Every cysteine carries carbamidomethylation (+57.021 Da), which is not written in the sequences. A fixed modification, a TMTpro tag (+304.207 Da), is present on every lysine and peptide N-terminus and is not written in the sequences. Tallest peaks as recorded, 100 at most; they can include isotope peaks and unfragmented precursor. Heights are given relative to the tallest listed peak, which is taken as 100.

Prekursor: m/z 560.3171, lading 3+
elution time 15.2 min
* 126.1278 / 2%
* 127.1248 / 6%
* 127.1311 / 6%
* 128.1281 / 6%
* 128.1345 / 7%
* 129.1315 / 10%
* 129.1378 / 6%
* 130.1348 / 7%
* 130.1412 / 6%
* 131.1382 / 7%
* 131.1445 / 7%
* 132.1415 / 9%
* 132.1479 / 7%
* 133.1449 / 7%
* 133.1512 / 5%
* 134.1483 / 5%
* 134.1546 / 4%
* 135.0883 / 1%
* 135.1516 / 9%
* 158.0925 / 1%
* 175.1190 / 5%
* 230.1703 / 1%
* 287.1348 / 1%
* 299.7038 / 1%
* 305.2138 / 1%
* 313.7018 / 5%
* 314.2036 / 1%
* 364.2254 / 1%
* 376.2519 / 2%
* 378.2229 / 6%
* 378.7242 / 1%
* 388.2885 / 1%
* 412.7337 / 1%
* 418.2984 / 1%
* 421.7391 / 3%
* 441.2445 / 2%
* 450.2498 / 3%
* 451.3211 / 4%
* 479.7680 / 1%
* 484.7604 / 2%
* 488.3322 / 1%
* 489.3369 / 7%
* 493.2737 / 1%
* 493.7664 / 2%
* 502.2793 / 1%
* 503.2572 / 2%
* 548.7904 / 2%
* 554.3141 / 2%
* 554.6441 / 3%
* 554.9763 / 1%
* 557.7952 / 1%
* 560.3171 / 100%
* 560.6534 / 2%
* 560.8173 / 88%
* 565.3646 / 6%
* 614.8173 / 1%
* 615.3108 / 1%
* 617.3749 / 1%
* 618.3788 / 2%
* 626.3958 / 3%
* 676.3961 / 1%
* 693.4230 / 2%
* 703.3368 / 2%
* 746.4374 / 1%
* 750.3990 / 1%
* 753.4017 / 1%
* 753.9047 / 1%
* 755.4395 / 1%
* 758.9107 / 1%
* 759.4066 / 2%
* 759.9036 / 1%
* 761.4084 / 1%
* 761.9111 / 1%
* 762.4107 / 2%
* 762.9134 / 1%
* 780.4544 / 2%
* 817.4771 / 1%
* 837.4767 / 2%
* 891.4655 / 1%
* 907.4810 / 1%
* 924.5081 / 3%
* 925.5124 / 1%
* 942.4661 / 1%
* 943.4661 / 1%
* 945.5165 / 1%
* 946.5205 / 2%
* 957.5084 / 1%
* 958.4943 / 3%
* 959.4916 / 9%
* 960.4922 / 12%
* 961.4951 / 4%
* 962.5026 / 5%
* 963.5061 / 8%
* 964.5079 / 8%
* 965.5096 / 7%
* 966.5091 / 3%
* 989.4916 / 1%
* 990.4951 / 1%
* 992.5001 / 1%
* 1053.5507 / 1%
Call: ALHESGSQNK
Confidence in the match: 99%
Modified residues: only the fixed ones
Molecular formula: C59[13C]14H121N17[15N]4O23
Calculated mass: 1677.9295 Da
Error: -0.0 ppm
Cleavages seen: 9 of 9
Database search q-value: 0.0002
Taxon: Mus musculus
Measured neutral mass: 1677.929 Da
Residues the ladder does not order: none
Assigned peaks: 126.1278 reporter ion, 127.1248 reporter ion, 127.1311 reporter ion, 128.1281 reporter ion, 128.1345 reporter ion, 129.1315 reporter ion, 129.1378 reporter ion, 130.1348 reporter ion, 130.1412 reporter ion, 131.1382 reporter ion, 131.1445 reporter ion, 132.1415 reporter ion, 132.1479 reporter ion, 133.1449 reporter ion, 133.1512 reporter ion, 134.1483 reporter ion, 134.1546 reporter ion, 135.1516 reporter ion, 305.2138 whole tag, 313.7018 b3^2, 314.2036 b3^2+i, 376.2519 b1, 378.2229 b4^2, 378.7242 b4^2+i, 412.7337 b5-18^2, 421.7391 b5^2, 441.2445 b6-18^2, 450.2498 b6^2, 451.3211 y1, 484.7604 b7-18^2, 489.3369 b2, 493.7664 b7^2, 548.7904 b8-18^2, 554.3141 prec-18^3, 554.6441 prec-17^3, 554.9763 prec-17^3+i, 557.7952 b8^2, 560.3171 prec^3, 560.6534 prec^3+i, 565.3646 y2, 614.8173 b9^2, 626.3958 b3, 676.3961 y3-17, 693.4230 y3, 755.4395 b4, 780.4544 y4, 837.4767 y5, 907.4810 y6-17, 924.5081 y6, 925.5124 y6+i, 1053.5507 y7

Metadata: In terms of species, the sample is from Mus musculus. Sample conditions: extract: streptavidin-enriched biotinylated proteins; fraction: fraction 5. The protein sample was treated with trypsin for digestion. Method used for fragmentation: HCD.